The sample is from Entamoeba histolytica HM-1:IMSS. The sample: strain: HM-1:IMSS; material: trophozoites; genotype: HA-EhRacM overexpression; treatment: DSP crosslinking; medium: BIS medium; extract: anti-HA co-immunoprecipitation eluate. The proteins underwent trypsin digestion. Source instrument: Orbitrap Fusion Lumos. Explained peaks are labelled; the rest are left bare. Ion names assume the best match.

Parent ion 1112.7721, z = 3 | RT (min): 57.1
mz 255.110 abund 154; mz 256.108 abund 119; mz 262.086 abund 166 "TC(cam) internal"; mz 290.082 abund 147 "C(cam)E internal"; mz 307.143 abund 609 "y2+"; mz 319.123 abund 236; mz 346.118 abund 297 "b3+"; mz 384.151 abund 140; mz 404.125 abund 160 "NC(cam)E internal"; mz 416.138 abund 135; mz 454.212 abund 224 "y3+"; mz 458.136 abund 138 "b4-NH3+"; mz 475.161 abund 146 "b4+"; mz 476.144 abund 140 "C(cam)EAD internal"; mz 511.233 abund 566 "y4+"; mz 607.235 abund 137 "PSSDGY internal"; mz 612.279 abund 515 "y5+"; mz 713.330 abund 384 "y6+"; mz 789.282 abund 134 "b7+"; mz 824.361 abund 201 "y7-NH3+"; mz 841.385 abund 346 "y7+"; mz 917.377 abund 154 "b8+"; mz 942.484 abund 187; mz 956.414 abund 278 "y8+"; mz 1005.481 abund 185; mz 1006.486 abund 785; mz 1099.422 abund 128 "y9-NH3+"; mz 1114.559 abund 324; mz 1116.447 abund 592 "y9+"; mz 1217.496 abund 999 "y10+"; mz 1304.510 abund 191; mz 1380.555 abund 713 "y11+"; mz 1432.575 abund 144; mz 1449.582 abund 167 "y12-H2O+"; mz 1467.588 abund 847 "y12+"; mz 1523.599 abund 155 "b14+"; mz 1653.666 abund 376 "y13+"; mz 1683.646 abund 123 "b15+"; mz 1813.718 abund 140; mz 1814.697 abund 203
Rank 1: ANC(cam)EADQKPSSDGYC(cam)WSYTC(cam)DQTTGFC(cam)K (prob. 0.99)
Mods: carbamidomethylation on C3, carbamidomethylation on C15, carbamidomethylation on C20 and carbamidomethylation on C27
Elemental formula: C137H198N38O52S4
Matched intensity: 75%
Bond coverage: 17 of 27
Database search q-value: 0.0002